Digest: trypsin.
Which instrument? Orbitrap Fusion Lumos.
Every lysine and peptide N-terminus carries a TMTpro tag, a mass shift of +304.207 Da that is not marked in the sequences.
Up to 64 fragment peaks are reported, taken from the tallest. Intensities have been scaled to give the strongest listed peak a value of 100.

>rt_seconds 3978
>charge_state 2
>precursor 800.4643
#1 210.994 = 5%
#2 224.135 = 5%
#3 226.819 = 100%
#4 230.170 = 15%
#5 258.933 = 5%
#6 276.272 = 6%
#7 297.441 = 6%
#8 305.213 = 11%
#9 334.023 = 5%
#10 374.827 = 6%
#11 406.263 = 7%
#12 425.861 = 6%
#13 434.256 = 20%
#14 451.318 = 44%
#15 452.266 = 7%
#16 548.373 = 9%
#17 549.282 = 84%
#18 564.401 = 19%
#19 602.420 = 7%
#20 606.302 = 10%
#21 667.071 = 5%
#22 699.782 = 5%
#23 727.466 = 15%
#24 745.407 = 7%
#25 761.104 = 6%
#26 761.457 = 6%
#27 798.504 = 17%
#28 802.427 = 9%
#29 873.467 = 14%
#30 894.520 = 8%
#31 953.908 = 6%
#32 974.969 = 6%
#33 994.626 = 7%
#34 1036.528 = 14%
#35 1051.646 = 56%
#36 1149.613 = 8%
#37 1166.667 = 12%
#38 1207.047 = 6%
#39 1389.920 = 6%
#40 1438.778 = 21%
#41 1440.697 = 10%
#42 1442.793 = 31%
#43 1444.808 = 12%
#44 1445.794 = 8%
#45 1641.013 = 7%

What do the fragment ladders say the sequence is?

The precursor m/z of 800.4643 at charge 2+ translates to a neutral mass of 1598.914 Da.

From a start of water plus a proton (19.018), the y ions read from the C-terminal end:
y1 451.318: +432.300 = K(+304.21)
y2 564.401: +113.083 = L/I
y3 727.466: +163.065 = Y
y4 798.504: +71.038 = A
y6 994.626: +196.122 = a gap that may be P + V (this step gives no order)
y7 1051.646: +57.020 = G
y8 1166.667: +115.021 = maybe D
End of the y ladder to MH+: 433.25 = E with the terminal +304.21

b ladder as read from the N-terminus, with a proton (1.007) as the base:
b1 434.256: +433.249 = E with the terminal +304.21
b2 549.282: +115.026 = maybe D
b3 606.302: +57.020 = G
b5 802.427: +196.125 = a gap that may be P + V (this step gives no order)
b6 873.467: +71.040 = A
b7 1036.528: +163.061 = Y
b8 1149.613: +113.085 = L/I
Final b -> MH+ less water: 432.30 = K(+304.21)

That gives E[gap 115.026]G[gap 196.125]AYLK; these steps do not settle the rest. I and L are not distinguished.

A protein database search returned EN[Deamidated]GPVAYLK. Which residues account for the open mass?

115.026 = N[Deamidated] (calculated 115.027)
196.125 = PV (calculated 196.121)
The whole peptide comes to 1598.917 Da, against 1598.914 measured.

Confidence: confident
Identified fragments: 451.32 is y1, 564.40 is y2, 727.47 is y3, 798.50 is y4, 994.63 is y6, 1051.65 is y7, 1166.67 is y8, 434.26 is b1, 549.28 is b2, 606.30 is b3, 802.43 is b5, 873.47 is b6, 1036.53 is b7, 1149.61 is b8, 406.26 is a1, 305.21 is whole tag